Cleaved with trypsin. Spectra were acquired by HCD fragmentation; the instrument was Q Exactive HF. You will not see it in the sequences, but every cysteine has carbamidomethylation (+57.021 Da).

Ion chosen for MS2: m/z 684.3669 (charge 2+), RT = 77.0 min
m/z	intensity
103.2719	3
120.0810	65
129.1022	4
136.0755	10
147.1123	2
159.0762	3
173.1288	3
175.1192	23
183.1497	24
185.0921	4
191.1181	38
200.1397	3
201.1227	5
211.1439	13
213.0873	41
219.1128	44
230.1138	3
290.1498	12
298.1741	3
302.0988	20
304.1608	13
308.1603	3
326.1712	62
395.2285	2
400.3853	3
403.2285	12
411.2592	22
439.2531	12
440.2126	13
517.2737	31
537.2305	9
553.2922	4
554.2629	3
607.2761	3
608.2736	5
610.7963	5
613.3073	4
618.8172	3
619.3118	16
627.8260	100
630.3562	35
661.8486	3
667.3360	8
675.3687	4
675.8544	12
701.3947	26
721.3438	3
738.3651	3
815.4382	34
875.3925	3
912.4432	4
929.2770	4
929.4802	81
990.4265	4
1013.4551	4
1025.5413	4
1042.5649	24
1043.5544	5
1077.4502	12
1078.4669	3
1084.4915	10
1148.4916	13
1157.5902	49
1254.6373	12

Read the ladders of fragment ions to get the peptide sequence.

Converting the precursor at m/z 684.3669 (2+) to neutral mass gives 1366.719 Da.

y series, read from the C-terminus, beginning at water plus a proton (19.018):
y1 175.1192: +156.1014 = R
y2 304.1608: +129.0416 = E
y3 403.2285: +99.0677 = V
y4 517.2737: +114.0452 = N
y5 630.3562: +113.0825 = L/I
y6 701.3947: +71.0385 = A
y7 815.4382: +114.0435 = N
y8 929.4802: +114.0420 = N
y9 1042.5649: +113.0847 = L/I
y10 1157.5902: +115.0253 = D
y11 1254.6373: +97.0471 = P
The whole peptide (MH+) lies 113.09 above the last y ion, matching L/I

Start at 1.007 (a proton) and follow the b series from the N-terminus:
b2 211.1439: +210.1366 = a gap that fits L/I + P (order open)
b3 326.1712: +115.0273 = D
b4 439.2531: +113.0819 = L/I
b5 553.2922: +114.0391 = N
b6 667.3360: +114.0438 = N

So the match is LPDINNALNVER, and its mass works out to 1366.720 Da. The steps do not tell L from I, so the letters chosen there are not shown by the ladders.

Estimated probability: 0.99
Ion assignments: 627.8260 [y11^2]; 929.4802 [y8]; 326.1712 [b3]; 1157.5902 [y10]; 213.0873 [int. PD]; 630.3562 [y5]; 815.4382 [y7]; 517.2737 [y4]; 701.3947 [y6]; 1042.5649 [y9]; 183.1497 [a2]; 175.1192 [y1]; 411.2592 [a4]; 619.3118 [y11-NH3^2]; 304.1608 [y2]; 211.1439 [b2]; 440.2126 [int. PDIN]; 1254.6373 [y11]; 403.2285 [y3]; 439.2531 [b4]; 675.8544 [prec-NH3^2]; 667.3360 [b6]; 553.2922 [b5]; 675.3687 [prec-H2O^2]; 1025.5413 [y9-NH3]; 912.4432 [y8-NH3]; 185.0921 [int. PD-CO]; 721.3438 [b7-NH3]; 298.1741 [a3]; 308.1603 [b3-H2O]; 618.8172 [y11-H2O^2]